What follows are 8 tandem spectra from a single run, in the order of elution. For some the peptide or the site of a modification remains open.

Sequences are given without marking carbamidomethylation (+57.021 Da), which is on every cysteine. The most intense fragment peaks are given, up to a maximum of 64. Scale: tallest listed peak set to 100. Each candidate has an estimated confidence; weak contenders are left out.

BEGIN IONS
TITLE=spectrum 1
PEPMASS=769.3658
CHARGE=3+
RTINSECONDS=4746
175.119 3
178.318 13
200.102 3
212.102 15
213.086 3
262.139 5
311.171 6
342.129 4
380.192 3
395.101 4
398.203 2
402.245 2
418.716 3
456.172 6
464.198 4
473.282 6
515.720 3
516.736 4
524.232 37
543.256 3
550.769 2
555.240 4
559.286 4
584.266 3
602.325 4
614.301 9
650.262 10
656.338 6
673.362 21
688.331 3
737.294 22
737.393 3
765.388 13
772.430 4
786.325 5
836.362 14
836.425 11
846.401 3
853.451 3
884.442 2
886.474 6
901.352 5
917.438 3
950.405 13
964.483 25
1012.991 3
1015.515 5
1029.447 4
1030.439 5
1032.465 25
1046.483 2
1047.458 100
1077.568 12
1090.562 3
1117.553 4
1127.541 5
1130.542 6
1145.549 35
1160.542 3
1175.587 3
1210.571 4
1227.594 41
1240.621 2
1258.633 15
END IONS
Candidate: MKAEVEGTADLIPNVSGESDDK as its M+1 isotope
Probability: 99%
Labelled peaks:
1047.458: y10
524.232: y10++
1145.549: b11
1032.465: b10
737.294: y7
1258.633: b12
212.102: internal PN
836.362: y8
950.405: y9
650.262: y6
311.171: internal PNV
1030.439: y10-NH3
262.139: y2
1127.541: b11-H2O
559.286: b5
516.736: b10++
464.198: y4
1117.553: a11
1029.447: y10-H2O
917.438: b9
515.720: y10-NH3++
1160.542: y11
688.331: b6
584.266: internal PNVSGE
846.401: b8
398.203: internal PNVS
1240.621: b12-H2O

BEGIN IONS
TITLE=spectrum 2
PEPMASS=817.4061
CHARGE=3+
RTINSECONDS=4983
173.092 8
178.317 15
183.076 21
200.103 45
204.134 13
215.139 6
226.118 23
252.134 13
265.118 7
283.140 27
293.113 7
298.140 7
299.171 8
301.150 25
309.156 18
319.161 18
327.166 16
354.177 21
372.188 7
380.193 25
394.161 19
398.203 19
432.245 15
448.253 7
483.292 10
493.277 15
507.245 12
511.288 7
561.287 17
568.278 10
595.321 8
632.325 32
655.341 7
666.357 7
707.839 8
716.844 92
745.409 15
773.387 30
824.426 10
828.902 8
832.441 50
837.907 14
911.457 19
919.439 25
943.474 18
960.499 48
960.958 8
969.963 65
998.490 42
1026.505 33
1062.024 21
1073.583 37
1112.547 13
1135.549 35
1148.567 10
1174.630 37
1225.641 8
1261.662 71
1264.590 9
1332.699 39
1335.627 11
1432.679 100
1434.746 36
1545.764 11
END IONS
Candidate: GPATAITYELPAEHSSSAAFTATR as its M+1 isotope
Probability: 99%
Labelled peaks:
1432.679: y14
716.844: y14++
969.963: y18++
998.490: y10
1135.549: y11
1026.505: y19++
773.387: y15++
919.439: y17++
380.193: b5-H2O
226.118: b3
1062.024: y20++
394.161: internal TYE
398.203: b5
911.457: y9
309.156: b4-H2O
327.166: b4
493.277: b6-H2O
837.907: y16++
1112.547: y21++
507.245: internal ITYE
1335.627: y13
1545.764: y15
568.278: y11++
483.292: a6
824.426: y8
1264.590: y12
707.839: y14-H2O++
299.171: a4
595.321: y5
173.092: internal AT
828.902: y16-H2O++
960.958: y18-H2O++
666.357: y6
265.118: internal TY
511.288: b6
293.113: internal YE
298.140: internal PAE
448.253: y4
215.139: internal IT

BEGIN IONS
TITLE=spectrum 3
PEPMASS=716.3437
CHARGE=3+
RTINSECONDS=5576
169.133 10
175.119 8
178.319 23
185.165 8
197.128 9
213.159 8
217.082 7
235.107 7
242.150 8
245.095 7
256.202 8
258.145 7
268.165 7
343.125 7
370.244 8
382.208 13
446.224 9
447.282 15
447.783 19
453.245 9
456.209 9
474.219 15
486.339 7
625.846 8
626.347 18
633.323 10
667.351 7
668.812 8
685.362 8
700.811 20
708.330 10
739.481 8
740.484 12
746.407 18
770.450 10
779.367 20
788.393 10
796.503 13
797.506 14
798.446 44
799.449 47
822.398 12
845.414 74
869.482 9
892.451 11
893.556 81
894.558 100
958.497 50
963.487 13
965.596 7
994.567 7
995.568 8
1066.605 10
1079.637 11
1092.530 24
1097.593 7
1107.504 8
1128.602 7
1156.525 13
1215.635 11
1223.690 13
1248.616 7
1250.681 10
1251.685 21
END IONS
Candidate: FKDEIIPM[Oxidation]NGYDENGFLK as its M+1 isotope
Probability: 60%
Labelled peaks:
700.811: y12++
746.407: b6
1156.525: y10
822.398: y7
633.323: b5
668.812: y12-CH4SO++

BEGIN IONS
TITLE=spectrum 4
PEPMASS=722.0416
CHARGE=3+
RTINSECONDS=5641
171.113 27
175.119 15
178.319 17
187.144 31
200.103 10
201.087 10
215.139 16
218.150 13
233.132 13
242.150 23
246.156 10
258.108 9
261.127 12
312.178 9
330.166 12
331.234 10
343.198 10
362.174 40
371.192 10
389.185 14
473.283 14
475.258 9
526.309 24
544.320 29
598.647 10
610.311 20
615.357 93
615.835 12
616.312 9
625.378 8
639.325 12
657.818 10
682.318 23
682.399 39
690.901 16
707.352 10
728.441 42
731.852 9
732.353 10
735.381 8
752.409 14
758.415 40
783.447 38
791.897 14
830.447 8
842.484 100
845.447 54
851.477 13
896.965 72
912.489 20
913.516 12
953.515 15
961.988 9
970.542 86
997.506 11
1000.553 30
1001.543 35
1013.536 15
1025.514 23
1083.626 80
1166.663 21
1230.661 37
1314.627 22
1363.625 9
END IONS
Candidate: APANWVLVNGETETGVTLHR
Probability: 90%
Labelled peaks:
896.965: y16-H2O++
682.399: y6
783.447: y7
526.309: y4
912.489: y8
1013.536: y9
175.119: y1
752.409: b7
851.477: b8
639.325: b6
312.178: y2
735.381: b7-NH3
625.378: y5

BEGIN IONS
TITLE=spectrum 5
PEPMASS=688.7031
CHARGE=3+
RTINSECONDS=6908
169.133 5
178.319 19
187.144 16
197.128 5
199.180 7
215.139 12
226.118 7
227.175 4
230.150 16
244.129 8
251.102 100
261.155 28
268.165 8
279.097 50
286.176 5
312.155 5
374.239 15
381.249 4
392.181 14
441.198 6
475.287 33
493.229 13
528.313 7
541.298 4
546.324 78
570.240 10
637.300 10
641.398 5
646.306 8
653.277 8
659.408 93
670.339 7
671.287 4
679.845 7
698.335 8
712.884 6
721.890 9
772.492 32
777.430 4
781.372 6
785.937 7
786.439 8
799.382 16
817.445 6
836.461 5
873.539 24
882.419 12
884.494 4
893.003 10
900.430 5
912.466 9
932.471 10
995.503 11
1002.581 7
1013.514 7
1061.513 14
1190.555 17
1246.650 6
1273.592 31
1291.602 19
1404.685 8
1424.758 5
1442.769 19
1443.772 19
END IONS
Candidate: DYLTKPVDEETLIATLNK as its M+1 isotope
Probability: 99%
Labelled peaks:
251.102: a2
659.408: y6
546.324: y5
279.097: b2
475.287: y4
772.492: y7
1273.592: b11-H2O
261.155: y2
873.539: y8
1443.772: y13 isotope
1442.769: y13
1291.602: b11
1190.555: b10
230.150: internal TK
187.144: internal LT-CO
374.239: y3
1061.513: b9
392.181: b3
493.229: b4
215.139: internal LT
893.003: y16++
637.300: b11-H2O++
570.240: internal PVDEE
932.471: b8
721.890: y13++
268.165: internal IAT-H2O
1404.685: b12
786.439: y14++ isotope
244.129: y2-NH3
646.306: b11++
785.937: y14++
528.313: y5-H2O
1002.581: y9
199.180: internal LI-CO
817.445: b7
441.198: internal PVDE
1246.650: y11
712.884: y13-H2O++
169.133: internal PV-CO
1424.758: y13-H2O
836.461: y15++
286.176: internal IAT
641.398: y6-H2O
312.155: internal PVD
197.128: internal PV
884.494: y16-NH3++
671.287: internal PVDEET
777.430: y14-NH3++
227.175: internal LI

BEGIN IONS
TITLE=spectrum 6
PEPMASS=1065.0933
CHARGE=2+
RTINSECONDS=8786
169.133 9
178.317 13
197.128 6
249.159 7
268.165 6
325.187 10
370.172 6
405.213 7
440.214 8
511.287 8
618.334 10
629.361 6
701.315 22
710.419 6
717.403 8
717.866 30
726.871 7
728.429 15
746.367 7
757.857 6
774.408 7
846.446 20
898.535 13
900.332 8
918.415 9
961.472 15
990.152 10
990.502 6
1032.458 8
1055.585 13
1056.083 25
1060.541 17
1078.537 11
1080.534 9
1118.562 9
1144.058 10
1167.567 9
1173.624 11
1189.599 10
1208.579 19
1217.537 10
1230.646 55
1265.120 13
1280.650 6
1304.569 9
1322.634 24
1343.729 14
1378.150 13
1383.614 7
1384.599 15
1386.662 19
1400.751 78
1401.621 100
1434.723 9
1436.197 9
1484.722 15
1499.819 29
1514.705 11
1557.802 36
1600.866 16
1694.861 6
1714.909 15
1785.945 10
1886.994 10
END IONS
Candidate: KITANTVGLGLVDEVGSWLR as its M+1 isotope
Probability: 99%
Labelled peaks:
1400.751: y13
1230.646: y11
1499.819: y14
1056.083: prec-NH3++
846.446: y7
1060.541: y9
1600.866: y15
961.472: y8
1714.909: y16
728.429: b7
1343.729: y12
898.535: b9
1055.585: prec-H2O++
1173.624: y10
618.334: y5
1785.945: y17
1886.994: y18
511.287: b5-NH3
717.403: y6
710.419: b7-H2O
629.361: b6

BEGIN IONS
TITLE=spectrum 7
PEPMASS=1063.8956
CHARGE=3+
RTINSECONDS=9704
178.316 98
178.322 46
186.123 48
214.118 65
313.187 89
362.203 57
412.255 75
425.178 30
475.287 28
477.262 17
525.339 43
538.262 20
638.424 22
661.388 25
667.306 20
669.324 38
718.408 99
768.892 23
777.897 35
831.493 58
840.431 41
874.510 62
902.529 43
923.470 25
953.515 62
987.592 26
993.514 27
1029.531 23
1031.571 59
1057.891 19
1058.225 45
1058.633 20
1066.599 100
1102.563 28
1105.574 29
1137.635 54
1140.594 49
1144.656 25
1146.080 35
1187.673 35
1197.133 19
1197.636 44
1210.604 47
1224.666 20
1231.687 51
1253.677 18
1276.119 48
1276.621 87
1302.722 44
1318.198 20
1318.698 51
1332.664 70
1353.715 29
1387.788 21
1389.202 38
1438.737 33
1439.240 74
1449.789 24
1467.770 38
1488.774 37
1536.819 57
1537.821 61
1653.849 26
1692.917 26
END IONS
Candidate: NVVVILMESFAGHSVGALGRPGNITPYFDK as its M+1 isotope
Probability: 90%
Labelled peaks:
313.187: b3
1276.621: y24++ isotope
412.255: b4
1439.240: y27++ isotope
1332.664: y25++
214.118: b2
1537.821: y29++
1276.119: y24++
186.123: a2
1210.604: y23++
1058.225: prec-NH3+++ isotope
525.339: b5
1389.202: y26++
669.324: y5
1146.080: y22++
1438.737: y27++
1102.563: y21++
993.514: y19++
638.424: b6
1057.891: prec-NH3+++

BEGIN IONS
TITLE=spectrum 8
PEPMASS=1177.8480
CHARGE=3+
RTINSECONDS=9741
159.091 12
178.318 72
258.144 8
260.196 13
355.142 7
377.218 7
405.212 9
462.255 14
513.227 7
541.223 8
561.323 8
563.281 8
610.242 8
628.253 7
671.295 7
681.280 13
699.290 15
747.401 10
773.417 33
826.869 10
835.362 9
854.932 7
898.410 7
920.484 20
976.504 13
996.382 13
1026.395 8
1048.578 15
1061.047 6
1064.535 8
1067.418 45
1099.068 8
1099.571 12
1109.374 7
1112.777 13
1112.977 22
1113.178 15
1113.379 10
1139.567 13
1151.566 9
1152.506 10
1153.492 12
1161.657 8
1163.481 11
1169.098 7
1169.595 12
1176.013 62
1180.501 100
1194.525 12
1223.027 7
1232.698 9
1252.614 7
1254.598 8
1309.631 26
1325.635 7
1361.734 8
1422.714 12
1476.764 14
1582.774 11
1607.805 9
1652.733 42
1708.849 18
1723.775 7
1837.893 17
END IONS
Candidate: YFDNHDGFALPPCWSAPDDADYTQWVSDIK as its M+1 isotope
Probability: 90%
Labelled peaks:
1180.501: b10
1176.013: y20++
1067.418: b9
1652.733: y14
699.290: internal PPCWSA
462.255: y4
260.196: y2
976.504: y8
996.382: b8
1139.567: y9
159.091: imm W
1163.481: b10-NH3
1152.506: a10
826.869: y14++
747.401: y6
1254.598: y10
561.323: y5
541.223: internal PPCW
355.142: internal PPC
628.253: internal PPCWS
1723.775: y15
1325.635: y11

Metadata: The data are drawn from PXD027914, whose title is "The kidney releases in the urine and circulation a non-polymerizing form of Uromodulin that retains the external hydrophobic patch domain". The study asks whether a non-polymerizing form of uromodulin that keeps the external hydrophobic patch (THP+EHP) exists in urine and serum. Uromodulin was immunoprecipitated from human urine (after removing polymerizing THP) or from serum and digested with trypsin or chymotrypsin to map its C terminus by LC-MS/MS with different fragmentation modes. Recorded for this sample: organism: Homo sapiens; method: Orbitrap Fusion Lumos, trypsin digest, EThcD. Cleavage enzyme: trypsin. Note that fragmentation was by HCD.